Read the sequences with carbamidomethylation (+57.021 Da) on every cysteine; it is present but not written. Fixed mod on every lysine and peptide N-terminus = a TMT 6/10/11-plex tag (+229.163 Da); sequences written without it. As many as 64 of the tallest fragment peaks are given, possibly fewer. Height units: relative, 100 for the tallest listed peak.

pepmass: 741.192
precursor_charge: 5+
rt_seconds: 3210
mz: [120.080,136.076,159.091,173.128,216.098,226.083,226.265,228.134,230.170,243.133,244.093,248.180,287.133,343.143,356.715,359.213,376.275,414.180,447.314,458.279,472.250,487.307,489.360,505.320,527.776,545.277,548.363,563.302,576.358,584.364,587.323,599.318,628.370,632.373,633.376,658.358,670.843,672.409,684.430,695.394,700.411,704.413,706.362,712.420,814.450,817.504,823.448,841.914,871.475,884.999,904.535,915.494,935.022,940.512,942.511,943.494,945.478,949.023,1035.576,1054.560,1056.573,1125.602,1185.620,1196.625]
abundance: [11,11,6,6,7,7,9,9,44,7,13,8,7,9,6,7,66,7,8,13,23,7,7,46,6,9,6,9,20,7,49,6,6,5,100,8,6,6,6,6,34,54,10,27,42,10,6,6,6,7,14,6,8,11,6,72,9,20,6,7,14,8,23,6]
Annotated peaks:
376.275,y1+
505.320,y2+
576.358,y3+
633.376,y4+
704.413,y5+
817.504,y6+
904.535,y7+
1035.576,y8+
359.213,b1+
458.279,b2+
587.323,b3+
700.411,b4+
814.450,b5+
943.494,b6+
1056.573,b7+
1185.620,b8+
884.999,b11++
949.023,b12++
487.307,y2-H2O+
940.512,b12-NH3++
1054.560,b14-NH3++
672.409,a4+
915.494,a6+
216.098,int(ASG)
226.083,int(NE-H2O)
228.134,int(LN)
243.133,int(EL)
244.093,int(NE)
287.133,int(AASG)
343.143,int(PMN)
414.180,int(PMNA)
584.364,int(PEK)
712.420,int(PEKQ)
230.170,cleaved tag
Ranked matches: {"EVELNELEPEKQPMNAASGAAMSLAGAEK": "99%"}
Elemental formula: C150[13C]12H268N37[15N]3O53S2
Theoretical neutral mass: 3700.9260 Da
Matched intensity: 77%
From protein: Amino acid transporter heavy chain SLC3A2 (SLC3A2, P08195)
Location: 112-140
Observed mass: 3700.924 Da
Order not fixed by the main ion series: P9-K11, P13-A21

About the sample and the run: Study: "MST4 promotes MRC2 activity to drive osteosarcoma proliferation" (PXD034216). Sample origin: Homo sapiens. Sample details: strain: SaOS-2; material: osteosarcoma cells; tmt mix: MST4 overexpression and empty vector control, three replicates each. Proteins were cut into peptides with trypsin. Fragmentation: HCD; instrument: Orbitrap Fusion.